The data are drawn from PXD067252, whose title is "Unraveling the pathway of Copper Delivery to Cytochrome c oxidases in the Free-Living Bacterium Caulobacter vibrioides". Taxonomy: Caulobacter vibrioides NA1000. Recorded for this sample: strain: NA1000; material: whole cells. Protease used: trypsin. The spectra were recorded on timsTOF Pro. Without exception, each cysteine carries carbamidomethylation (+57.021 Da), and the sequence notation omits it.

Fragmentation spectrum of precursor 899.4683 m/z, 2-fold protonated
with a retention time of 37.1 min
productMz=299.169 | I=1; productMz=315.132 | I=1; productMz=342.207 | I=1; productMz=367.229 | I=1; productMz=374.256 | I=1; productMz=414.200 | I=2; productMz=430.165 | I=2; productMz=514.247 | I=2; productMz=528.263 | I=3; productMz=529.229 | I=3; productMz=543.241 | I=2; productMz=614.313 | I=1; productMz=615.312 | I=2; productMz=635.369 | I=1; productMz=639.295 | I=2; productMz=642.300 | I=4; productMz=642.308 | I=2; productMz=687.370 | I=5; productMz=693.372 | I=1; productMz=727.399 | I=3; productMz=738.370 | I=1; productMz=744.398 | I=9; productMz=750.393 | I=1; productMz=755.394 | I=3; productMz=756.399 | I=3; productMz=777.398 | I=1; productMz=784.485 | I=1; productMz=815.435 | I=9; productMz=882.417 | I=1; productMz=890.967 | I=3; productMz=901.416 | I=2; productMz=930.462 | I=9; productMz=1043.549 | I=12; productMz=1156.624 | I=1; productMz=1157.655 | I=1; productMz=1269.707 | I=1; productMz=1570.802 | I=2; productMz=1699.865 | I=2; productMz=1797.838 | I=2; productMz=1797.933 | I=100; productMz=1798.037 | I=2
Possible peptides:
* VQADDLILDAGPESAKR - 0.99
Molecular formula: C76H128N22O28
Monoisotopic mass: 1796.9268 Da
Precursor mass error: -2.7 ppm
Explained intensity: 83%
Protein match: Phosphoglycerate kinase (pgk, B8H4J9)
Precursor neutral mass: 1796.922 Da
Peptide ends: one end was not made by the enzyme
Order taken from the database: V1-Q2, P12-S14, A15-R17
Assignments: [(299.169, "b(3)"), (315.132, "QAD internal"), (374.256, "y(3)"), (414.200, "b(4)"), (529.229, "b(5)"), (614.313, "a(6)"), (635.369, "y(12)^2+"), (642.308, "b(6)"), (687.370, "y(6)"), (727.399, "a(7)"), (738.370, "b(7)-NH3"), (744.398, "y(7)"), (750.393, "y(14)^2+"), (755.394, "b(7)"), (777.398, "y(15)-NH3^2+"), (815.435, "y(8)"), (890.967, "precursor-NH3^2+"), (930.462, "y(9)"), (1043.549, "y(10)"), (1156.624, "y(11)"), (1269.707, "y(12)"), (1570.802, "y(15)"), (1797.933, "precursor")]